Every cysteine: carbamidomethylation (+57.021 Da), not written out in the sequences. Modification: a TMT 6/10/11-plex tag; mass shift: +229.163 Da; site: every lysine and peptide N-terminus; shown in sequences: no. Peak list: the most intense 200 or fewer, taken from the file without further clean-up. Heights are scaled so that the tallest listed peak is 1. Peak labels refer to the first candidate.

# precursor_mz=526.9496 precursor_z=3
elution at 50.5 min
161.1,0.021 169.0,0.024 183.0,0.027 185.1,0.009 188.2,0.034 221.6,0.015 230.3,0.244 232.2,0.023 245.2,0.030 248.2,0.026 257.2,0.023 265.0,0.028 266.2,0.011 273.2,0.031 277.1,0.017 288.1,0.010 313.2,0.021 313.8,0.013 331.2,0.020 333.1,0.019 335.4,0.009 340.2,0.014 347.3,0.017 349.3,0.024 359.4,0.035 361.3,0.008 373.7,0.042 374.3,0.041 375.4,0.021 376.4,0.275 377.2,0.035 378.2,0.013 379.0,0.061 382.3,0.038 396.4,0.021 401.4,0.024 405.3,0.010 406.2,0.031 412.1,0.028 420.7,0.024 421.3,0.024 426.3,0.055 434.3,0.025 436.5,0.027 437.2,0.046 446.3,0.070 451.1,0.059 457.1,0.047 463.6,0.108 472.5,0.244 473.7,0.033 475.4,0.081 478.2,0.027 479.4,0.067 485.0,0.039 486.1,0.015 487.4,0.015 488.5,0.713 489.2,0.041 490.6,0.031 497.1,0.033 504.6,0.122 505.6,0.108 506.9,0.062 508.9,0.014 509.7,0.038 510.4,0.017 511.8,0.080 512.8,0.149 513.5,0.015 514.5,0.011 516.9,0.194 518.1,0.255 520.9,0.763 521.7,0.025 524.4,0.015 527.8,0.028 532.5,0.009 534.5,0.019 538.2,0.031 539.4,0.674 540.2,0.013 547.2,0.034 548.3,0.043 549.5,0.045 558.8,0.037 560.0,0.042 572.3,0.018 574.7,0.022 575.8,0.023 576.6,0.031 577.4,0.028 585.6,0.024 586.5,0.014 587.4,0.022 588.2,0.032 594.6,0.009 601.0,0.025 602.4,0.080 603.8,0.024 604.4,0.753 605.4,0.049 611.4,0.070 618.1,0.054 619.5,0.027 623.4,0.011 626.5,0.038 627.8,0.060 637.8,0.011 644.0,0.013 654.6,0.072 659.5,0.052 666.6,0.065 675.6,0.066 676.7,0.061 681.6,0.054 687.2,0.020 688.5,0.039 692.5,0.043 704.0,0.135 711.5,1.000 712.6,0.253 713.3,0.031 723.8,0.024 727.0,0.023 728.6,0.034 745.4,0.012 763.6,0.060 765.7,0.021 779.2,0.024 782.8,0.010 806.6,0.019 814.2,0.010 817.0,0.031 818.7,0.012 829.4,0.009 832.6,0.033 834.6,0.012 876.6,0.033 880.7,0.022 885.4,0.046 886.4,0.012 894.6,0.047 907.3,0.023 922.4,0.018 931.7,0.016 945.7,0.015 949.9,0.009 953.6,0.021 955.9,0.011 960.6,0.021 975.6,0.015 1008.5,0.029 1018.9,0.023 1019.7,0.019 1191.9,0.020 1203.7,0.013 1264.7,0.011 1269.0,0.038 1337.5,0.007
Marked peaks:
  376.4 y1
  475.4 b3
  488.5 y6++
  511.8 b8-H2O++
  520.9 b8++
  539.4 y2
  540.2 y2 13C
  604.4 b4
  605.4 b4 13C
  763.6 y4
  876.6 y5
Putative peptide: ASSEVISDYK, carrying a sodium ion in place of a proton (+21.982 Da) at an undetermined site
Assignment confidence: fairly high, 90%
Alternative assignments: none found
Neutral mass: 1577.827 Da

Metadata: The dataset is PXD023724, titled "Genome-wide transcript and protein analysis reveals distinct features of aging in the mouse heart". Species of origin: Mus musculus. Recorded for this sample: strain: Diversity Outbred; material: heart; mixed in run: 10 mice of ages 6, 12 and 18 months, both sexes. Protein digestion was performed with trypsin. Mass spectrometer Orbitrap Fusion, fragmentation CID. Fragment tolerance: 0.5 m/z.